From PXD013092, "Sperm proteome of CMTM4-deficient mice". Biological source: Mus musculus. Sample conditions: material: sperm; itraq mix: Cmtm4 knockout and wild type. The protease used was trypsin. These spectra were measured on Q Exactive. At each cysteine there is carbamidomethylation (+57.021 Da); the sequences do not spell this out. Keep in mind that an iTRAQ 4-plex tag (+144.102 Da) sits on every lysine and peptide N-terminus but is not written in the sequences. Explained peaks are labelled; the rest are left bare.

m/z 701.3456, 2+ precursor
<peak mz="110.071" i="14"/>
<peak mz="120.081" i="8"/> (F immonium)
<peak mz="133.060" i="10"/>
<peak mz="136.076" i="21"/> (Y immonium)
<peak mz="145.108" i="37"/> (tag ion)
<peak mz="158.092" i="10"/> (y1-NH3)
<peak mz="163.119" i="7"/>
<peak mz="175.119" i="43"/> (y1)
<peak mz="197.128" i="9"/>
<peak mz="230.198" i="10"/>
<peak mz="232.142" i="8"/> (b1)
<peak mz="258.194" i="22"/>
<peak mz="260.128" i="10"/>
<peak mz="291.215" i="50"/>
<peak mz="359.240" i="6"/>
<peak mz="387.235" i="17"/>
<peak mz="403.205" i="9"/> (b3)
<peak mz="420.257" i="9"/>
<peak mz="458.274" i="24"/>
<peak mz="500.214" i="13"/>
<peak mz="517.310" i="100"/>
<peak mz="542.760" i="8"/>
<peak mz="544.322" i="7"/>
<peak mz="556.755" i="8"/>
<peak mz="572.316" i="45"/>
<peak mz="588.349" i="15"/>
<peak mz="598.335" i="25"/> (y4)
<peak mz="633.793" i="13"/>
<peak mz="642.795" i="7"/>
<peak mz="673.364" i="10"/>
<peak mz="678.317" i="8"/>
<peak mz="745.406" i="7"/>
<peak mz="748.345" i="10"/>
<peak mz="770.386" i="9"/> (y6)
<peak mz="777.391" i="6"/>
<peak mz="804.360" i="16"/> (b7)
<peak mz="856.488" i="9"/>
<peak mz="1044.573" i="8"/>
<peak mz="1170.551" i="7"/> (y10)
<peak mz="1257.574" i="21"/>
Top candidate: SGNTQGDFYIR - very high
Modified residues: only the fixed ones
Molecular formula: C58[13C]3H92N17[15N]O20
Theoretical neutral mass: 1400.6806 Da
Intensity explained: 29%
Cleavages seen: 5 of 10
Protein's organism: Mus musculus
Neutral mass: 1400.677 Da
Residues whose order the peaks leave open: G2-N3, T4-Q5, G6-D7, F8-I10